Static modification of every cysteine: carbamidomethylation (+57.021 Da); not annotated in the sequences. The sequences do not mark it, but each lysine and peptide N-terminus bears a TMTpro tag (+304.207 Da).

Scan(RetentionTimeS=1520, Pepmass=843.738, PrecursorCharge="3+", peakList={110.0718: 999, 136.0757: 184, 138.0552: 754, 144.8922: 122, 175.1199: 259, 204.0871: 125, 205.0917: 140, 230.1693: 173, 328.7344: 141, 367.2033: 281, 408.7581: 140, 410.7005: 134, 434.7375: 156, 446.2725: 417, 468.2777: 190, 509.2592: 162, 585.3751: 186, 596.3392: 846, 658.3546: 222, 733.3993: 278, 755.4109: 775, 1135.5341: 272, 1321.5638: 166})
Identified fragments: imm(H) 110.0718; b2 596.3392; y7 755.4109; y4 446.2725; b3²⁺ 367.2033; b3 733.3993; y10 1135.5341; y1 175.1199; y6 658.3546; b1 468.2777; imm(Y) 136.0757
Best candidate: YQHYGQQGQGYCPPDTAVR (90%)
Molecular formula: C104[13C]7H162N30[15N]2O34S
Monoisotopic mass: 2528.1827 Da
Backbone bonds with an ion: 8 of 18
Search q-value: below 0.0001
Observed mass: 2528.192 Da

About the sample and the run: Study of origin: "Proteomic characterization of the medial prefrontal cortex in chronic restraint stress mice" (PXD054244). Taxonomy: Mus musculus. Experimental condition: material: medial prefrontal cortex. Protease used: trypsin. Instrument for these spectra: Orbitrap Fusion Lumos.